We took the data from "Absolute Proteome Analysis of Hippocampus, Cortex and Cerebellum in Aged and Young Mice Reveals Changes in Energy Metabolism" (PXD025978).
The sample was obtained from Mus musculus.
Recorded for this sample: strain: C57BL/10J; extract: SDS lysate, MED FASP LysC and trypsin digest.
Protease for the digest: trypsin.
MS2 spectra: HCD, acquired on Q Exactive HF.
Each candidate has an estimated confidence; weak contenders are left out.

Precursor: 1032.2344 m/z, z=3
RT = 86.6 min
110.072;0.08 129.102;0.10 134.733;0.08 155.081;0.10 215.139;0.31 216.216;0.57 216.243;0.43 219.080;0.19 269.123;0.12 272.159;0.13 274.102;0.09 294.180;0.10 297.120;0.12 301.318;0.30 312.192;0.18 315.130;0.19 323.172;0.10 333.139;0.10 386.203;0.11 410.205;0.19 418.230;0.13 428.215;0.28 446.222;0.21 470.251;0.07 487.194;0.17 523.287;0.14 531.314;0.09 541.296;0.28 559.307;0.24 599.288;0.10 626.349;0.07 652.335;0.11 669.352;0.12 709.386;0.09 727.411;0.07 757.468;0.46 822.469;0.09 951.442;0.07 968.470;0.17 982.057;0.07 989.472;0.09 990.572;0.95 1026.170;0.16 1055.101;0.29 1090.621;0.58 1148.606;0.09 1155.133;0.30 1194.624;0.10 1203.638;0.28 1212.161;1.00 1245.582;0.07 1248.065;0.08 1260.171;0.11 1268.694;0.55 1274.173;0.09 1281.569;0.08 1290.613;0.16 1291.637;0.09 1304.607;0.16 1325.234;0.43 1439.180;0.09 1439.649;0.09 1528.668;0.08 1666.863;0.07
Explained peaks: 757.468 (y7), 990.572 (y18²⁺), 1055.101 (y19²⁺ +E), 1090.621 (y20²⁺ +A), 1155.133 (y21²⁺ +E), 1212.161 (y22²⁺ +N), 1268.694 (y23²⁺ +I), 1325.234 (y24²⁺ +L), 333.139 (b4), 446.222 (b5 +I), 559.307 (b6 +L), 129.102 (y1-H2O), 982.057 (y18-NH3²⁺), 1203.638 (y22-NH3²⁺), 1260.171 (y23-NH3²⁺), 315.130 (b4-H2O), 428.215 (b5-H2O), 541.296 (b6-H2O), 418.230 (a5), 531.314 (a6)
Hits:
  ASSSILINEAEPTTNIQIRLADGGRLVQK (confidence 90%)
Modified residues: none | Molecular formula: C132H228N40O45 | Precursor error: +1.0 ppm | From protein: NSFL1 cofactor p47 (Nsfl1c, Q9CZ44)